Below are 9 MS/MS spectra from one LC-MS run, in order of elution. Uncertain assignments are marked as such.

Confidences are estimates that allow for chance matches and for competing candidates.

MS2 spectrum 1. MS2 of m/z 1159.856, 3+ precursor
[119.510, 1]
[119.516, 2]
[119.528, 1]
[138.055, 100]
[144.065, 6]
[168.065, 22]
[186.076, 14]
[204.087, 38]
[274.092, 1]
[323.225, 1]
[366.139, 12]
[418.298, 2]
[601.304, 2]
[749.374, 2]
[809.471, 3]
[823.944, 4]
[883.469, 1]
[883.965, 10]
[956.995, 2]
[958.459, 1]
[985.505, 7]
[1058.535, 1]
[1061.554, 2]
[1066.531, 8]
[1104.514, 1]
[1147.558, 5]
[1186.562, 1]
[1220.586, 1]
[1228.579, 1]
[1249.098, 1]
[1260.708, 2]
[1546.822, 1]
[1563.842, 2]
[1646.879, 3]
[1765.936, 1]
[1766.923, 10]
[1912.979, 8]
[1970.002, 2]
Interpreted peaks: none
Rank 1: unidentified
Observed mass: 3476.546 Da

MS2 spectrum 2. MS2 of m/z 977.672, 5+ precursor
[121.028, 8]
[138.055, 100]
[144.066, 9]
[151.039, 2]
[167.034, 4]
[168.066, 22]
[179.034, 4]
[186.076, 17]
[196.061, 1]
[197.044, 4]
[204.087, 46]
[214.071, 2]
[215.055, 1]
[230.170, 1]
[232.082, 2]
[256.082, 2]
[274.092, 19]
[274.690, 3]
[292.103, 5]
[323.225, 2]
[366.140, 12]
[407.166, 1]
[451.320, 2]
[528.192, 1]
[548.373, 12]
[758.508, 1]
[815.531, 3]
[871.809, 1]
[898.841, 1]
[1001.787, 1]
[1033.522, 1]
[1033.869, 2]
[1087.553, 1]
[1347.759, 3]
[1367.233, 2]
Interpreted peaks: none
Rank 1: unknown
Observed mass: 4883.324 Da

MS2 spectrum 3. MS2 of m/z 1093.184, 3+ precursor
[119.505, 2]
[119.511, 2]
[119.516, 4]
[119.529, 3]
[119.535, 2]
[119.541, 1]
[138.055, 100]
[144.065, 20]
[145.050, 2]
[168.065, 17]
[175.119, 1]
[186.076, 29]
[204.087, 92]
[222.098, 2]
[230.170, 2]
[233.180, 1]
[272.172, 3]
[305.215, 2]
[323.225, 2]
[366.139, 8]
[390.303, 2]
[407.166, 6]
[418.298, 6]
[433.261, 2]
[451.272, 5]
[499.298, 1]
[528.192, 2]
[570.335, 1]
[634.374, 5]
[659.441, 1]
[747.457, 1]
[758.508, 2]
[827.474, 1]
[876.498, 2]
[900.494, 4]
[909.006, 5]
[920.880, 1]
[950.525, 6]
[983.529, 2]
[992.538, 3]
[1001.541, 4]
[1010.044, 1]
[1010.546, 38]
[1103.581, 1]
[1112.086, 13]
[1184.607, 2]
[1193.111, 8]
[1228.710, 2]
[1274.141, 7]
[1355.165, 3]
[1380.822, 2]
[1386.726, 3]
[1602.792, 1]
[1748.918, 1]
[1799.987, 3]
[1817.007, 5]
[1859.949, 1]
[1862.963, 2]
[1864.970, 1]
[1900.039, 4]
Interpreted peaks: y1 (175.119) | y2 (272.172) | y4 (499.298) | y5 (570.335) | y8 (827.474) | b1 (418.298) | b3 (634.374) | b4 (747.457) | b5 (876.498) | a1 (390.303) | HexNAc fragment (138.055) | HexNAc fragment (144.065) | HexNAc-2H2O (168.065) | HexNAc-H2O (186.076) | HexNAc (204.087) | HexHexNAc (366.139) | Hex2HexNAc (528.192) | Y0++ (909.006) | Y1++ (1010.546) | Y2++ (1112.086) | Y3++ (1193.111) | Y4++ (1274.141) | Y5++ (1355.165) | Y0 (1817.007) | intact tag (305.215)
Rank 1: (+304.21)-ITDIEN(+1460.53)GSLANIPR (fairly confident)
Modifications: a TMTpro tag on the N-terminus and an N-glycan of composition HexNAc4Hex4 on N6
From protein: Asporin (ASPN, Q9BXN1)
Protein positions: 277-290
Observed mass: 3276.530 Da

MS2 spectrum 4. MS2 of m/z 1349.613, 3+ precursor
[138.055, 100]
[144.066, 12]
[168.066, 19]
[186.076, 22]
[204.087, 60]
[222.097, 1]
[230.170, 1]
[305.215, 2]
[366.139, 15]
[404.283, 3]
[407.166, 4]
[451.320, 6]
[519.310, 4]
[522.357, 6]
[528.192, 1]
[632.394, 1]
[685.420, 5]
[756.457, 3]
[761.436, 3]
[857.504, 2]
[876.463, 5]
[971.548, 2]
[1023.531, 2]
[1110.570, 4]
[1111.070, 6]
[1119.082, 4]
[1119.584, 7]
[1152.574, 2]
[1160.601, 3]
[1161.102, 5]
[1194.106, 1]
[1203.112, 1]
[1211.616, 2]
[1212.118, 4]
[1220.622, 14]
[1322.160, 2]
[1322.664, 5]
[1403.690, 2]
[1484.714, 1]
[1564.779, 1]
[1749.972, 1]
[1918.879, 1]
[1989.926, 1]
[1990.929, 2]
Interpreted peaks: y1 (451.320) | y2 (522.357) | y3 (685.420) | y4 (756.457) | y5 (857.504) | y6 (971.548) | b1 (404.283) | b2 (519.310) | b3 (632.394) | b4 (761.436) | b5 (876.463) | b6 (1023.531) | b7 (1152.574) | HexNAc fragment (138.055) | HexNAc fragment (144.066) | HexNAc-2H2O (168.066) | HexNAc-H2O (186.076) | HexNAc (204.087) | HexHexNAc (366.139) | Hex2HexNAc (528.192) | Y0++ (1119.082) | Y1++ (1220.622) | Y2++ (1322.160) | intact tag (305.215) | Y0++ 13C (1119.584) | Y2++ 13C (1322.664)
Rank 1: (+304.21)-VDLEDFENNTAYAK(+304.21) carrying about 1810 Da of N-glycan of unsettled composition (fairly confident)
Observed mass: 4045.817 Da

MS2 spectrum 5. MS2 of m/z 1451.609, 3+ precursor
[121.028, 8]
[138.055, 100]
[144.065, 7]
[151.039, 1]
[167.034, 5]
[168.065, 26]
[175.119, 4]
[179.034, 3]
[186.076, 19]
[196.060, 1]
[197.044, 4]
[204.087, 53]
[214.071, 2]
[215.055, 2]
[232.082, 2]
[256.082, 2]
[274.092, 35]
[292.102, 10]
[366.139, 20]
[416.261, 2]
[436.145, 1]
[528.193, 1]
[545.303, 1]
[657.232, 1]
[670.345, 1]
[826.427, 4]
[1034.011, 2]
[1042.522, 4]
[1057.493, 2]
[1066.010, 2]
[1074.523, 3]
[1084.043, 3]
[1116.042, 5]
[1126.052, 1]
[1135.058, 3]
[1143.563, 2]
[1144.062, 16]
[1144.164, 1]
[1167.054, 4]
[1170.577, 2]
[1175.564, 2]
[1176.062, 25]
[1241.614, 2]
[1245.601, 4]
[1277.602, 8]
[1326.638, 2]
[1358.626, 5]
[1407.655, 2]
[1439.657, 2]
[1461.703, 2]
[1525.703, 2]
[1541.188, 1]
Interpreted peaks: y1 (175.119) | y3 (416.261) | y4 (545.303) | b5 (826.427) | b7 (1057.493) | b8 (1170.577) | b9 (1241.614) | y9-NH3 (1074.523) | HexNAc fragment (138.055) | HexNAc fragment (144.065) | HexNAc-2H2O (168.065) | HexNAc-H2O (186.076) | HexNAc (204.087) | NeuAc-H2O (274.092) | NeuAc (292.102) | HexHexNAc (366.139) | Hex2HexNAc (528.193) | HexHexNAcNeuAc (657.232) | Y1++ (1176.062) | Y2++ (1277.602) | Y3++ (1358.626) | Y4++ (1439.657)
Rank 1: (+304.21)-GTFTDC(+57.02)ALAN(+2204.77)M(+15.99)TEQIR (fairly confident)
Modifications: a TMTpro tag on the N-terminus, carbamidomethylation on C6, an N-glycan of composition HexNAc4Hex5NeuAc2 on N10 and oxidation on M11
From protein: Collagen alpha-2(VI) chain (COL6A2, P12110)
Protein positions: 131-146
Observed mass: 4351.805 Da

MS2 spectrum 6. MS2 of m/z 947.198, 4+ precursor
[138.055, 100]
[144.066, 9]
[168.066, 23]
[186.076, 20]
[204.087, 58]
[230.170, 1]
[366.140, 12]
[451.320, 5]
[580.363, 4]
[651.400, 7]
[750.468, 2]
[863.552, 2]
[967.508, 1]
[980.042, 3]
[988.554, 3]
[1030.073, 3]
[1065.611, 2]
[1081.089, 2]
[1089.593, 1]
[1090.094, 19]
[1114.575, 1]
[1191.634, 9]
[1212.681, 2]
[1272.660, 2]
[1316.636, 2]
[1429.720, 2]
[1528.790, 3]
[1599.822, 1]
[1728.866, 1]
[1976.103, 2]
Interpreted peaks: y1 (451.320) | y2 (580.363) | y3 (651.400) | y4 (750.468) | y5 (863.552) | y7 (1065.611) | y8 (1212.681) | HexNAc fragment (138.055) | HexNAc fragment (144.066) | HexNAc-2H2O (168.066) | HexNAc-H2O (186.076) | HexNAc (204.087) | HexHexNAc (366.140) | Y0++ (988.554) | Y1++ (1090.094) | Y2++ (1191.634) | Y3++ (1272.660) | Y0 (1976.103)
Rank 1: (+304.21)-NMTLFSDLVAEK(+304.21) with an N-glycan of about 1810 Da, composition not settled (fairly confident)
Observed mass: 3784.763 Da

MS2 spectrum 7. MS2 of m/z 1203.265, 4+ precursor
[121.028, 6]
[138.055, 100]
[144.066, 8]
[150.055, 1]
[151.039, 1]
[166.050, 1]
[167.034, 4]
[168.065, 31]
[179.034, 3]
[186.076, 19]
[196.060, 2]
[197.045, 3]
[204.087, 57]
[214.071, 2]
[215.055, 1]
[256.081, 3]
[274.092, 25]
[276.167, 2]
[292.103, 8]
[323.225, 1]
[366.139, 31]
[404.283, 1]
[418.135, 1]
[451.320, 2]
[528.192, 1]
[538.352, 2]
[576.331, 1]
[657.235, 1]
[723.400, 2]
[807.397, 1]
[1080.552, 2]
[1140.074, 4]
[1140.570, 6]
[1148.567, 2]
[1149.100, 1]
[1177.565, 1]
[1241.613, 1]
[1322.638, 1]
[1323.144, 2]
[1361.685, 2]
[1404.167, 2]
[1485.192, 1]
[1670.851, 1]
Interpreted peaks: y2 (276.167) | b1 (404.283) | b4 (807.397) | b7 (1177.565) | b9 (1361.685) | HexNAc fragment (138.055) | HexNAc fragment (144.066) | HexNAc-2H2O (168.065) | HexNAc-H2O (186.076) | HexNAc (204.087) | NeuAc-H2O (274.092) | NeuAc (292.103) | HexHexNAc (366.139) | Hex2HexNAc (528.192) | HexHexNAcNeuAc (657.235) | Y1++ (1140.074) | Y2++ (1241.613) | Y3++ (1322.638) | Y1++ 13C (1140.570) | Y3++ 13C (1323.144)
Rank 1: (+304.21)-VC(+57.02)QDC(+57.02)PLLAPLN(+2731.96)DTR via the M+2 peak (fairly confident)
Modifications: a TMTpro tag on the N-terminus, carbamidomethylation on C2, carbamidomethylation on C5 and an N-glycan of composition HexNAc5Hex7NeuAc2 on N12
From protein: Alpha-2-HS-glycoprotein (AHSG, P02765)
Protein positions: 145-159
Observed mass: 4809.031 Da (M+2 peak)

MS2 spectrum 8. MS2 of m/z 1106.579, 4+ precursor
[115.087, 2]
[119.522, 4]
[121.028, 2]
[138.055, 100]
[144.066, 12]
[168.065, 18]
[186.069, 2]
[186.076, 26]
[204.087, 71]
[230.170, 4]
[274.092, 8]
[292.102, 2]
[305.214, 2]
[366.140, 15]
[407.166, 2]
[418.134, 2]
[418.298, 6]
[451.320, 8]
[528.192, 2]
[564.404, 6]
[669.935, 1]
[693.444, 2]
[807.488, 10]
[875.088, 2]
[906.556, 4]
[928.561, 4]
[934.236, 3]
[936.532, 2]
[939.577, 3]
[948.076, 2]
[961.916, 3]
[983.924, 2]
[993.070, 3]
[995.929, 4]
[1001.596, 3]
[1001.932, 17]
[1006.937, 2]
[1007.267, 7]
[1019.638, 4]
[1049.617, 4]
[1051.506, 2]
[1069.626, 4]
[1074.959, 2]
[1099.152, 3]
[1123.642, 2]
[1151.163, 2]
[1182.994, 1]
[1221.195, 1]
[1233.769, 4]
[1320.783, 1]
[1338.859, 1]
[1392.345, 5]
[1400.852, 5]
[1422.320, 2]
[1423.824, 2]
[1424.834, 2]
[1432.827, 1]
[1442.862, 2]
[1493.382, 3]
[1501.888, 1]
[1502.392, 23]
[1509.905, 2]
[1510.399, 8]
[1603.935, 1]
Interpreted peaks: y1 (451.320) | y2 (564.404) | y3 (693.444) | y4 (807.488) | y5 (906.556) | y6 (1019.638) | y8 (1233.769) | b1 (418.298) | b6 (1338.859) | b6++ (669.935) | b11++ (948.076) | HexNAc fragment (138.055) | HexNAc fragment (144.066) | HexNAc-2H2O (168.065) | HexNAc-H2O (186.076) | HexNAc (204.087) | HexHexNAc (366.140) | Hex2HexNAc (528.192) | Y0+++ (934.236) | Y1+++ (1001.932) | Y2+++ (1069.626) | Y3+++ (1123.642) | Y0++ (1400.852) | Y1++ (1502.392) | Y2++ (1603.935) | intact tag (305.214)
Rank 1: (+304.21)-IFLK(+304.21)EVNDTLLVNELK(+304.21) carrying about 1623 Da of N-glycan of unsettled composition (fairly confident)
Observed mass: 4422.287 Da

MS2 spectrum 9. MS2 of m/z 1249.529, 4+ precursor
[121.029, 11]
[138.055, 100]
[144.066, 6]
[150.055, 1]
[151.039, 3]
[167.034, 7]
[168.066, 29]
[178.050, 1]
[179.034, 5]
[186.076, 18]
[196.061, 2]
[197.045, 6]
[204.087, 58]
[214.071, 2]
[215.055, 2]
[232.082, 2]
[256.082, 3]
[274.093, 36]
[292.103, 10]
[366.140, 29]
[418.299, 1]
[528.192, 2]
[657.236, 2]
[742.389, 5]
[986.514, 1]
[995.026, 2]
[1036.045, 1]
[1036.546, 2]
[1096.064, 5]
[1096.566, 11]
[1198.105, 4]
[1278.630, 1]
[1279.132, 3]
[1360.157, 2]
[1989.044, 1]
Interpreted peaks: none
Rank 1: no confident match
Observed mass: 4994.087 Da

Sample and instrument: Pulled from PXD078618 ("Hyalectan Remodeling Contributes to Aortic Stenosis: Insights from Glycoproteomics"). Organism(s): Homo sapiens. Protein cleavage by trypsin. The instrument was Orbitrap Ascend, and the fragmentation method was HCD.